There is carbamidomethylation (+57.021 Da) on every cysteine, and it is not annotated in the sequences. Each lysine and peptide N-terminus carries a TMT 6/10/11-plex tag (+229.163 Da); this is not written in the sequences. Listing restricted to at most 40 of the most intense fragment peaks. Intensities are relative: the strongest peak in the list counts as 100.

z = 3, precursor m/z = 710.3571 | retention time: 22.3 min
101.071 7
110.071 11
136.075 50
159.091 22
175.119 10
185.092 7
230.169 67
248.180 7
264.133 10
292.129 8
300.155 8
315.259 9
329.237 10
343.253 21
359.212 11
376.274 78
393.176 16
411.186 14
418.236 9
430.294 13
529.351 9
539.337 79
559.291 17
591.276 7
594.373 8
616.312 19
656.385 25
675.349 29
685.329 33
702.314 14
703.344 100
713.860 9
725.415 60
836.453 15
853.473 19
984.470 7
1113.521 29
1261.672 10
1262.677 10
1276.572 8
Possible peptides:
1. EAEGSPPSEYQWYK (prob. 0.99)
Calculated mass: 2128.0519 Da; Bond coverage: 9 of 13; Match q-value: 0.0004; Order not shown by the fragments: A2-E3, P6-E9
Peaks accounted for:
101.071: imm Q
136.075: imm Y
159.091: imm W
185.092: internal SP
230.169: whole tag
264.133: internal YQ-28
292.129: internal YQ
359.212: b1
376.274: y1
411.186: internal PPSE
539.337: y2
559.291: b3
616.312: b4
675.349: a5
685.329: b5-18
703.344: b5
713.860: y9^2
725.415: y3
836.453: y4-17
853.473: y4
1113.521: b9

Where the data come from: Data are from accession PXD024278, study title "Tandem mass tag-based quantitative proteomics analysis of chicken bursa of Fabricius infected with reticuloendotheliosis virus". Sample organism: Gallus gallus. Proteolytic enzyme: trypsin. Fragmentation by HCD; spectra measured on Q Exactive Plus.